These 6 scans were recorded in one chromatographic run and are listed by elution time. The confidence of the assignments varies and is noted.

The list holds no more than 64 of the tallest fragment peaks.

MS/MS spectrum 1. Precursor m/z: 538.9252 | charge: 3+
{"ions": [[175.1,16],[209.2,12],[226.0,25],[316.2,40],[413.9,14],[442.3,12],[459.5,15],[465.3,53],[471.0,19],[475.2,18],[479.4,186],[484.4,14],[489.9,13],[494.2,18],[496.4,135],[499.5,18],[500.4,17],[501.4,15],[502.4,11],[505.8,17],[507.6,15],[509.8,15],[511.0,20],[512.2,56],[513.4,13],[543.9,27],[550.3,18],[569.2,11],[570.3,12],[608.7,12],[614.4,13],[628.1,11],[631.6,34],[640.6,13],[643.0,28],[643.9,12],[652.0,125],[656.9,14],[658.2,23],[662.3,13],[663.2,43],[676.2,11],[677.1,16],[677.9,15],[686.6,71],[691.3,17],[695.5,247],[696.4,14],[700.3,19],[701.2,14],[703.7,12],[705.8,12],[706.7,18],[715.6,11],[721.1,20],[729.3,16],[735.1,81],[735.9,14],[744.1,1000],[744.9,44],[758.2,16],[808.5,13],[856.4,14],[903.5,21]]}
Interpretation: KPSSEEGGPDRNWR (very strong, 99%)
Chemical formula: C67H103N23O24 | Share of listed intensity explained: 68% | Bonds covered: 6 of 13 | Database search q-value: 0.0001 | Neutral mass: 1613.754 Da
Labelled peaks: b2 at 226.0; y4^2 at 316.2; y8^2 at 479.4; y13^3 at 496.4; b5-NH3 at 512.2; b5-NH3 13C at 513.4; y9^2 at 543.9; y11-H2O^2 at 643.0; y11^2 at 652.0; b6 at 658.2; y12^2 at 695.5; y13-H2O^2 or y13-NH3^2 at 735.1; y13^2 at 744.1

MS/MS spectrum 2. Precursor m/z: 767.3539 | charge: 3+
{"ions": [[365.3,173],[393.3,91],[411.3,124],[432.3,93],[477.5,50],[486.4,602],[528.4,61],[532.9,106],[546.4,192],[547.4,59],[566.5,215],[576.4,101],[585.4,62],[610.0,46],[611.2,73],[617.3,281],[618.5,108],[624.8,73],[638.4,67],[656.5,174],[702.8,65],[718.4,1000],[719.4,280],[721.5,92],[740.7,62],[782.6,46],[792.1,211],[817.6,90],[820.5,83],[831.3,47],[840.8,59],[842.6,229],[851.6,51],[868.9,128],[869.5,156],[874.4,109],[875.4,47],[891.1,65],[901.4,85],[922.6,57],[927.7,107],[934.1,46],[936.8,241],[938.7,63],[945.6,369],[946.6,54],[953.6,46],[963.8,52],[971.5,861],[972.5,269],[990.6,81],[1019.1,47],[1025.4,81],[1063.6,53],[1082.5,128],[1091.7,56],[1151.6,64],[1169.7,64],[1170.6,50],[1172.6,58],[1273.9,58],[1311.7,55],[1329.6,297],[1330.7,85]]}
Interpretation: EPALPLDSDSGSC(+57.02)PGVTANGEAR (very strong, 99%)
Chemical formula: C93H150N28O38S | Share of listed intensity explained: 77% | Bonds covered: 12 of 22 | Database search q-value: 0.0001 | Source protein: Rho guanine nucleotide exchange factor 2 (Arhgef2, Q60875) | Neutral mass: 2299.040 Da
Labelled peaks: b4-H2O at 393.3; b4 at 411.3; y4 at 432.3; y10^2 at 486.4; y5-H2O at 528.4; b11-H2O^2 at 532.9; y5 at 546.4; y5 13C at 547.4; y11^2 at 566.5; b12-H2O^2 at 576.4; b12^2 at 585.4; y12^2 at 610.0; y6 at 617.3; y6 13C at 618.5; y13^2 at 638.4; b13-H2O^2 at 656.5; y7 at 718.4; y7 13C at 719.4; b16^2 at 792.1; y8 at 817.6; b17^2 at 842.6; b18-H2O^2 at 868.9; y9 at 874.4; y9 13C at 875.4; y19^2 at 945.6; y10-H2O at 953.6; y10 at 971.5; y10 13C at 972.5; b21-H2O^2 at 1019.1; b10 at 1025.4; b22^2 at 1063.6; b11 at 1082.5; b12-H2O at 1151.6; b12 at 1169.7; b12 13C at 1170.6; b13-H2O at 1311.7; b13 at 1329.6; b13 13C at 1330.7

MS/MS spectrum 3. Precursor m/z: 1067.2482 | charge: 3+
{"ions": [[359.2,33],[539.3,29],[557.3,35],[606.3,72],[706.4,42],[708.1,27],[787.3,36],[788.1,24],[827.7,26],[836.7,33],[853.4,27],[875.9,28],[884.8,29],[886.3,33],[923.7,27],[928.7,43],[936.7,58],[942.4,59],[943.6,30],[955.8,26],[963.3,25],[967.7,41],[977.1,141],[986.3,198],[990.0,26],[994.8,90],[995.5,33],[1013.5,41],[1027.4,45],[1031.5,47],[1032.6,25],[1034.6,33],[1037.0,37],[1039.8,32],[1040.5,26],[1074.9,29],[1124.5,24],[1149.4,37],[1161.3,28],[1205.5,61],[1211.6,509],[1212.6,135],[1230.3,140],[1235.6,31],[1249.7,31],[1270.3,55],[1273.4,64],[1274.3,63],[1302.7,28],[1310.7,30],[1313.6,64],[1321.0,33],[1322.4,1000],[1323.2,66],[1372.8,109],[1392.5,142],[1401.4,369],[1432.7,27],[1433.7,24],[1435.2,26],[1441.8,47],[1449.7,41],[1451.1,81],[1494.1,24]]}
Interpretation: SLVVGTPSPTLSRPLSPLSVPTAGNSPLDSPR (strong, 90%)
Chemical formula: C140H235N39O46 | Share of listed intensity explained: 62% | Bonds covered: 10 of 31 | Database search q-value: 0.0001 | Neutral mass: 3198.723 Da
Labelled peaks: y3 at 359.2; b6-H2O at 539.3; b6 at 557.3; y9 at 942.4; y9 13C at 943.6; b20-H2O^2 at 986.3; y30-H2O^3 or b20^2 at 994.8; y10 at 1013.5; y12 at 1211.6; y12 13C at 1212.6; y24^2 at 1230.3; y13 at 1310.7; y26^2 at 1322.4; y27^2 at 1372.8; y28-H2O^2 or b14 at 1392.5; y28^2 at 1401.4; y29^2 at 1451.1

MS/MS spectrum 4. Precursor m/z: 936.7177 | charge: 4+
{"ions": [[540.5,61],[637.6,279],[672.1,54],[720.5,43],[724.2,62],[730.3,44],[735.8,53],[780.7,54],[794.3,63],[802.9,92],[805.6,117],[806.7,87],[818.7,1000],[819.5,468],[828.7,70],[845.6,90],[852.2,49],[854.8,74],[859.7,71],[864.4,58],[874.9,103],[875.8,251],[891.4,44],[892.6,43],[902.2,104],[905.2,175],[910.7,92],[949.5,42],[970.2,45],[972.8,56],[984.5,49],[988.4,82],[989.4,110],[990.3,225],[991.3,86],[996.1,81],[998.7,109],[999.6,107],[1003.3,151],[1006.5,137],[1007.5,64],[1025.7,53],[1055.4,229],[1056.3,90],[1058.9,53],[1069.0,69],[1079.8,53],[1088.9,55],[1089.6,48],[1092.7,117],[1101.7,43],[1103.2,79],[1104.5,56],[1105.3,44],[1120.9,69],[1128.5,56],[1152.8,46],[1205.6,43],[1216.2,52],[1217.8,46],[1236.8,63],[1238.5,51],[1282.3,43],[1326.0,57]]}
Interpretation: SNALYQDTLPEEDTDGFVIPPPAPPPPPGSAQAGVAK (weak, 60%)
Neutral mass: 3742.842 Da
Labelled peaks: y14^2 at 637.6; y18^2 at 818.7; y19^2 at 874.9; b9-H2O at 988.4; b9 at 1006.5; b9 13C at 1007.5; b19^2 at 1055.4; y12 at 1079.8

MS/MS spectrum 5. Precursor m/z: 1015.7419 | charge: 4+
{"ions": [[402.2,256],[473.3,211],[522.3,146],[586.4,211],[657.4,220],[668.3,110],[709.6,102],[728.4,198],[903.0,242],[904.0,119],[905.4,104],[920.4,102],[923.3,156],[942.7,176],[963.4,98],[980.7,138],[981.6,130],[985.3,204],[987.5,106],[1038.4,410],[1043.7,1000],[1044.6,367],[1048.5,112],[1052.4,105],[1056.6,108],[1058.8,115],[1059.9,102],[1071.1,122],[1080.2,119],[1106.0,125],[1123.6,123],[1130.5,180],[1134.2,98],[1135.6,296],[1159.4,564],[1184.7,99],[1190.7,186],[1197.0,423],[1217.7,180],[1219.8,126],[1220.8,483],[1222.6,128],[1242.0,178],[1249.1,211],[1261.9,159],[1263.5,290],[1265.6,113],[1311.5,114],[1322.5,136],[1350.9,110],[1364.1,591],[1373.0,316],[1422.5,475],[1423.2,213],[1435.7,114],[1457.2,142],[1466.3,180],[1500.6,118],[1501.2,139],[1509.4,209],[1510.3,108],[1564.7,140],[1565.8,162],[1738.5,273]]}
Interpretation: SSQGSSM(+15.99)EIDPQATEPGQLRPDDSLTVSSPFAAAIAGAVR (strong, 90%)
Chemical formula: C170H275N49O64S | Share of listed intensity explained: 45% | Bonds covered: 17 of 39 | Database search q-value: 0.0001 | Neutral mass: 4058.938 Da
Labelled peaks: y4 at 402.2; y5 at 473.3; y11^2 at 522.3; y6 at 586.4; y7 at 657.4; y8 at 728.4; b9-H2O at 905.4; b9 at 923.3; b10 at 1038.4; y11 at 1043.7; y11 13C at 1044.6; b20^2 at 1058.8; y12 at 1130.5; y13 at 1217.7; y25^2 at 1249.1; b12 at 1263.5; b24^2 at 1265.6; b25^2 at 1322.5; b26^2 at 1373.0; b27^2 at 1422.5; b14 at 1435.7; b29^2 at 1509.4; b15 at 1564.7; b15 13C at 1565.8

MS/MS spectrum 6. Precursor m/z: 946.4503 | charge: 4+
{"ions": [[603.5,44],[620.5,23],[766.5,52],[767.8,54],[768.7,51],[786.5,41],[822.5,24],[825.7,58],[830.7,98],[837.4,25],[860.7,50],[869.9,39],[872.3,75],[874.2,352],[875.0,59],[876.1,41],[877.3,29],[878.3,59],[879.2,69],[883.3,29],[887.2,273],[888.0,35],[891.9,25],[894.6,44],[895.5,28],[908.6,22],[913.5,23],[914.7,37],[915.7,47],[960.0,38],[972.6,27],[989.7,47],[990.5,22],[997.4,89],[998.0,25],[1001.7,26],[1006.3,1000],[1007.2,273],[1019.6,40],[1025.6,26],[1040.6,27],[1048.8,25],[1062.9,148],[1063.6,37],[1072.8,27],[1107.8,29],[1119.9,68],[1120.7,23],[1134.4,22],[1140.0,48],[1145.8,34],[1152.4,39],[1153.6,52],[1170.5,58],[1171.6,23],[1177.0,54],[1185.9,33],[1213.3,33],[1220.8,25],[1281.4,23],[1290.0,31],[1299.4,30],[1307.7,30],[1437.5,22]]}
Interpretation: SDFGGSNTQLYSSSNNLYTPDYSVHILSDVQFVK (strong, 90%)
Chemical formula: C168H248N42O58 | Share of listed intensity explained: 51% | Bonds covered: 9 of 33 | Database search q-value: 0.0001 | Source protein: Metal transporter CNNM1 (Cnnm1, Q0GA42) | Neutral mass: 3781.772 Da
Labelled peaks: y5 at 620.5; b8 at 766.5; y7 at 822.5; b16^2 at 830.7; y15^2 at 874.2; b17^2 at 887.2; b9 at 894.6; b9 13C at 895.5; y17-H2O^2 at 997.4; y17^2 at 1006.3; y9 at 1048.8; y18^2 at 1062.9; b11 at 1170.5; b11 13C at 1171.6

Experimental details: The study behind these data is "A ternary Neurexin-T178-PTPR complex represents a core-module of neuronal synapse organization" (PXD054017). Species listed for the study: Mus musculus and Rattus norvegicus. Sample details: material: brain membrane fraction; genotype: NRX3 knockout; treatment: affinity purification with anti-NRX3; method: Orbitrap Elite, CID top10. Proteolytic enzyme: trypsin. Fragmentation method: CID. Fragment masses are of low resolution, good to about 0.5 m/z.